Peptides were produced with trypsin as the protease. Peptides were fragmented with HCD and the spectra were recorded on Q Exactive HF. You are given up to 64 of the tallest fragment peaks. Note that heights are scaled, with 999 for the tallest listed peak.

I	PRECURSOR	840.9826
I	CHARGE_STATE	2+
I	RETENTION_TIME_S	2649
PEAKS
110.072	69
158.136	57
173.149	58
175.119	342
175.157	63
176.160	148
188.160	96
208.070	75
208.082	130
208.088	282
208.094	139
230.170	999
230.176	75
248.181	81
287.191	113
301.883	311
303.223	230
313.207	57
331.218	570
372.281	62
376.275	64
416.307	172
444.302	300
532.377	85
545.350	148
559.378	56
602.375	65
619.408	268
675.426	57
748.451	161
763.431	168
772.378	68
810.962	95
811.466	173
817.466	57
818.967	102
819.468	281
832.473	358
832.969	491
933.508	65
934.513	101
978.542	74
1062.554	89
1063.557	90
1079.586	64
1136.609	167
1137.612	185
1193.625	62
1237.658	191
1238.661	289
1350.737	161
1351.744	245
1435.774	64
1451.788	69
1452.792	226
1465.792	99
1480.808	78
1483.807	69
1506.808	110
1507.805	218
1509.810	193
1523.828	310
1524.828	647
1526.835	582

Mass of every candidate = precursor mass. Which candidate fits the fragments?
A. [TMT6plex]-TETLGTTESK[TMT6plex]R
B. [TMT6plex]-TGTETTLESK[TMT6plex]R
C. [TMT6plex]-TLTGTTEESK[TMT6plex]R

It's C: [TMT6plex]-TLTGTTEESK[TMT6plex]R. How many b and y ions does each candidate match? 9 for A, 8 for B and 15 for C.

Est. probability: 99%
Annotated peaks:
whole tag 230.170
b1 331.218
precursor-NH3++ 13C 832.969
precursor-NH3++ 832.473
y1 175.119
b2 444.302
y9 13C 1238.661
y3 619.408
y10 13C 1351.744
a1 303.223
y9 1237.658
y8 13C 1137.612
a2 416.307
y8 1136.609
y4 748.451
y10 1350.737
b3 545.350
b8 13C 1063.557
b8 1062.554
y2 532.377
y6 978.542
b7 933.508
b4 602.375
y7 1079.586